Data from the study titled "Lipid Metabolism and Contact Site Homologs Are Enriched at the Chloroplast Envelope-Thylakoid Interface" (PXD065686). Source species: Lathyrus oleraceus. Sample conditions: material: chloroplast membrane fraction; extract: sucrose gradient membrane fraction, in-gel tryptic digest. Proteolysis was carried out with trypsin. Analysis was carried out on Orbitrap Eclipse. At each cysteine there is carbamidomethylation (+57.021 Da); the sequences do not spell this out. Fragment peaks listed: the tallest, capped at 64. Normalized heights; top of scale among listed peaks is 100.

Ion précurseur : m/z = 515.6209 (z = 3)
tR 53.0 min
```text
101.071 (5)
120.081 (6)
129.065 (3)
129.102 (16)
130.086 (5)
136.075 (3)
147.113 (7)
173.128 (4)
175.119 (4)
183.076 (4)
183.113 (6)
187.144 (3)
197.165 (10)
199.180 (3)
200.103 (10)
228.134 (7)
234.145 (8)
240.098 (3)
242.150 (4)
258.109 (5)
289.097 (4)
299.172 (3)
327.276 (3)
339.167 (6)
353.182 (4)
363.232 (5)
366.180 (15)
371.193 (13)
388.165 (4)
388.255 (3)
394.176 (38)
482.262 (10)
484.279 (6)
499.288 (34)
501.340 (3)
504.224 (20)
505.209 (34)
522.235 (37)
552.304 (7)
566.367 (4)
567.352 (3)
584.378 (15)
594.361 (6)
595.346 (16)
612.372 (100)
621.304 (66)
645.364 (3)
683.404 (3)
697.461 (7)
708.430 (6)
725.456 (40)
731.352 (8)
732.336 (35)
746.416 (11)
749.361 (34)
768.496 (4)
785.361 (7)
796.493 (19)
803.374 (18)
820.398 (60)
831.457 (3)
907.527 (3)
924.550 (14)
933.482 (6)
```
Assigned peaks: 101.07 -> immonium Q, 129.10 -> y1-H2O, 130.09 -> y1-NH3, 147.11 -> y1, 200.10 -> int. AQ, 228.13 -> int. QV, 234.15 -> y2, 240.10 -> int. EQ-H2O, 242.15 -> int. QL, 258.11 -> int. EQ, 289.10 -> int. QC, 299.17 -> int. AQV, 353.18 -> int. IEQ-H2O, 363.23 -> b6(2+), 366.18 -> y6-H2O(2+), 371.19 -> int. IEQ, 388.17 -> int. VQC, 394.18 -> y3, 482.26 -> b4-NH3, 484.28 -> int. IEQL, 499.29 -> b4, 504.22 -> y4-H2O, 505.21 -> y4-NH3, 522.24 -> y4, 584.38 -> a5, 594.36 -> b5-H2O, 595.35 -> b5-NH3, 612.37 -> b5, 621.30 -> y5, 697.46 -> a6, 708.43 -> b6-NH3, 725.46 -> b6, 731.35 -> y6-H2O, 732.34 -> y6-NH3, 749.36 -> y6, 768.50 -> a7, 796.49 -> b7, 803.37 -> y7-NH3, 820.40 -> y7, 907.53 -> b8-NH3, 924.55 -> b8, 933.48 -> y8
Likeliest peptide: KIEQLLAQVQCSK [99%]
PTMs: only the fixed ones; Chemical formula: C66H117N19O21S; Error: +1.1 ppm; Bonds covered: 9 of 12; Protein: Uncharacterized protein (KIW84_064008, A0A9D4WBJ9); Residues: 442-454